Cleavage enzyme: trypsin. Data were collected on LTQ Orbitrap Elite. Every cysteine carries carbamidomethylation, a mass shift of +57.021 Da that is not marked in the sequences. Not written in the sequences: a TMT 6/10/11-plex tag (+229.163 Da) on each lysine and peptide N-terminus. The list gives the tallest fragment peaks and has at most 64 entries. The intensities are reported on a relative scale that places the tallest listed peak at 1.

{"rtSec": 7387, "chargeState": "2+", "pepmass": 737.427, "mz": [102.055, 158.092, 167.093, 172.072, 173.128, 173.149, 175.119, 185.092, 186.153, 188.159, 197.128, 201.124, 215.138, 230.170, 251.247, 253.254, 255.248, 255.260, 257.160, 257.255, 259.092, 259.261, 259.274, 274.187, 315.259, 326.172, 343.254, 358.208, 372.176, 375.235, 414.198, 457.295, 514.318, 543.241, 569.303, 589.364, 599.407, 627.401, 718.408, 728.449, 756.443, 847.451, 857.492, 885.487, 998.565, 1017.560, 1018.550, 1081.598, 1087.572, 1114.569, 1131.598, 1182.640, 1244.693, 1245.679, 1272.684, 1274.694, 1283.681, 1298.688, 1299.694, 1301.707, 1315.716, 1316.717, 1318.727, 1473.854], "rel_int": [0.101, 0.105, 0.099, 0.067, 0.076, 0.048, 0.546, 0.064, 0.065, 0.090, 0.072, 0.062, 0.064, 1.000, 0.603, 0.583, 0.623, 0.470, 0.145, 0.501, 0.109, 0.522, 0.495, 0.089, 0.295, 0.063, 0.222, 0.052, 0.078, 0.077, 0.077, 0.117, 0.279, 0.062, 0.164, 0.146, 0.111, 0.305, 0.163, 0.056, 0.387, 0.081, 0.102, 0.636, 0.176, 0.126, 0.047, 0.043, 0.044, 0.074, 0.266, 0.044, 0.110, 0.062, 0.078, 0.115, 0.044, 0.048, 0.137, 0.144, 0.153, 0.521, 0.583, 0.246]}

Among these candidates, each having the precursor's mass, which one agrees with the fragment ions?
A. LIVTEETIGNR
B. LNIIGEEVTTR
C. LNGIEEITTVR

C - LNGIEEITTVR.

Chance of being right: 0.99
Peak identities: 102.055 imm. E | 158.092 y1-NH3 | 175.119 y1 | 230.170 whole tag | 257.160 y2-NH3 | 274.187 y2 | 315.259 a1 | 343.254 b1 | 358.208 y3-NH3 | 372.176 internal-IEE | 375.235 y3 | 414.198 internal-NGIE | 457.295 b2 | 514.318 b3 | 589.364 y5 | 599.407 a4 | 627.401 b4 | 718.408 y6 | 728.449 a5 | 756.443 b5 | 847.451 y7 | 857.492 a6 | 885.487 b6 | 998.565 b7 | 1017.560 y9 | 1081.598 b8-H2O | 1114.569 y10-NH3 | 1131.598 y10 | 1473.854 precursor